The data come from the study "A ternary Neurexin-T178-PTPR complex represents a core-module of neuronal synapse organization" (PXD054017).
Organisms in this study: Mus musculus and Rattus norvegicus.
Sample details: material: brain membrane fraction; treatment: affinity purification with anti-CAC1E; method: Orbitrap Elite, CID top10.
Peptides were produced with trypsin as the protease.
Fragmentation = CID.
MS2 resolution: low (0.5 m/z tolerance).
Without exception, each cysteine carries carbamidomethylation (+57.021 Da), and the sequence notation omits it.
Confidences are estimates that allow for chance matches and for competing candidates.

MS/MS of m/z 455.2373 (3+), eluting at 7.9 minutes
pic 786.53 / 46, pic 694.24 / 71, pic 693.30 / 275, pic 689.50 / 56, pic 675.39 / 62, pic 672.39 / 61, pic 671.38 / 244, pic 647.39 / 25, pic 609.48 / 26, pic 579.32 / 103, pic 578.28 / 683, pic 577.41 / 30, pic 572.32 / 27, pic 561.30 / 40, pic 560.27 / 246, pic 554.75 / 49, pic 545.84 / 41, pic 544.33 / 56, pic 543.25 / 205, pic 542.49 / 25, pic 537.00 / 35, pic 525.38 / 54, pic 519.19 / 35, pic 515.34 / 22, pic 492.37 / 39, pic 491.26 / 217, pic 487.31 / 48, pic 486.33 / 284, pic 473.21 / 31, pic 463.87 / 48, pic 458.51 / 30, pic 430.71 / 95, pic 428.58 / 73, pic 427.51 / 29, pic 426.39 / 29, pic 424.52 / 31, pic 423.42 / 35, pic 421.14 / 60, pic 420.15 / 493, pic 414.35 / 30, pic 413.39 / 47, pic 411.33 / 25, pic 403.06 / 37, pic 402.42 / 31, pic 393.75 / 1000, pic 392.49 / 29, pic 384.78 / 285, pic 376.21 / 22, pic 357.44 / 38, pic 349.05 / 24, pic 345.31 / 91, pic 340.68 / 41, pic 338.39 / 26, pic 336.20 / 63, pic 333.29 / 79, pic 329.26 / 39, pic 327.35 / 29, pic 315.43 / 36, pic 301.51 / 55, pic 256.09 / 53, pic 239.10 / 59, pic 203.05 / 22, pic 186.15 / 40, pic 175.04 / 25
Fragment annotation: 175.04 (y1+), 239.10 (b2-NH3+), 256.09 (b2+), 329.26 (a3+), 384.78 (b7-H2O++), 393.75 (b7++), 420.15 (y4+), 421.14 (y4+ isotope), 430.71 (y9-H2O++), 486.33 (b4+), 487.31 (b4+ isotope), 491.26 (y5+), 492.37 (y5+ isotope), 543.25 (b5+), 544.33 (b5+ isotope), 554.75 (y11++), 560.27 (y6-H2O+), 578.28 (y6+), 579.32 (y6+ isotope), 671.38 (b6+), 672.39 (b6+ isotope), 693.30 (y7+), 694.24 (y7+ isotope)
Candidate sequences:
  VRTEGKDSASASR (confidence 0.99)
Chemical formula: C53H94N20O22 | Calculated monoisotopic mass: 1362.6852 Da | Share of listed intensity explained: 75% | Backbone bonds with an ion: 8 of 12 | Protein: Voltage-dependent R-type calcium channel subunit alpha-1E (Cacna1e, Q61290) | Species: Mus musculus